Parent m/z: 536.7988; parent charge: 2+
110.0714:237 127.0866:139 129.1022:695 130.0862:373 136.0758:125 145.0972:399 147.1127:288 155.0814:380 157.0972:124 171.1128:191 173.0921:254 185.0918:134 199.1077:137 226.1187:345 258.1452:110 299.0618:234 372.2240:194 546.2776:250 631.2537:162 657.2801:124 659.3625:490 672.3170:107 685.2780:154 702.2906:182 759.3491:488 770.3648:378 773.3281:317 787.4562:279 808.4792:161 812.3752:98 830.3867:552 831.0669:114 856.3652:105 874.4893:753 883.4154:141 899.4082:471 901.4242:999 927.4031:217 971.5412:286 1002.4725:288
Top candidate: TPSKLARHY, probability 99%
Mods: none
Theoretical neutral mass: 1071.5825 Da
Explained intensity: 25%
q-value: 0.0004
From protein: Zinc finger protein 770 (ZNF770, Q6IQ21)
Organism: Homo sapiens
Order not fixed by the main ion series: A6-Y9
Matched peaks:
y7 874.4893
y5 659.3625
y8 971.5412
y6 787.4562
y4 546.2776
Imm-H 110.0714
a2 171.1128
b2 199.1077
Imm-Y 136.0758
a3 258.1452

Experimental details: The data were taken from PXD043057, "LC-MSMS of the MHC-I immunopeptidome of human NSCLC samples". The sample analysed here came from Homo sapiens. Sample details: material: lung tumor tissue; clinical group: non-small cell lung carcinoma; extract: MHC class I immunoprecipitation (W6/32), eluted peptides. Proteolytic digestion was not part of the sample preparation. The instrument in this experiment was orbitrap.